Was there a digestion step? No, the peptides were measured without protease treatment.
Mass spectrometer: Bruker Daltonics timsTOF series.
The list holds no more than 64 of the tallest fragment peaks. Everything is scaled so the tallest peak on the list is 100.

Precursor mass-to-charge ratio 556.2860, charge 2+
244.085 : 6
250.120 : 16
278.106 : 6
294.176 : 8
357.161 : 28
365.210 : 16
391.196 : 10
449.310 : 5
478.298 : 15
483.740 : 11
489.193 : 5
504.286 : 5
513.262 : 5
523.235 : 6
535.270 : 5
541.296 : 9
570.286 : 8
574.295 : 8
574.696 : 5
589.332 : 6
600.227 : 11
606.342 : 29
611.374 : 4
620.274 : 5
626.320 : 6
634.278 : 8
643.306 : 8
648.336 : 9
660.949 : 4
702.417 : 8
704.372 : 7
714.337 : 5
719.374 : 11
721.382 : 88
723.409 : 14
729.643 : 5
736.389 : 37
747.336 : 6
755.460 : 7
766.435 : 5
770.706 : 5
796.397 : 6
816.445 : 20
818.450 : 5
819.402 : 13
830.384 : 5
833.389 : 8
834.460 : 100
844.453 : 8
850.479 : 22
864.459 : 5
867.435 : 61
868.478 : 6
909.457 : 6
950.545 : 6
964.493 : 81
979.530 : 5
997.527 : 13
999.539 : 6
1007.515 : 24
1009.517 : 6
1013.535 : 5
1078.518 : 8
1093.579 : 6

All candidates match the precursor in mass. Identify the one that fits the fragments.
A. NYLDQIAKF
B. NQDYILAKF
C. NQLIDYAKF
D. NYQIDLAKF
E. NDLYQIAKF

A.

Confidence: 99%
Marked peaks:
834.460  y7+
721.382  y6+
606.342  y5+
816.445  y7-H2O+
365.210  y3+
250.120  a2+
478.298  y4+
997.527  y8+
719.374  a6+
391.196  b3+
294.176  y2+
634.278  b5+
704.372  y6-NH3+
589.332  y5-NH3+
747.336  b6+
278.106  b2+
979.530  y8-H2O+
489.193  b4-NH3+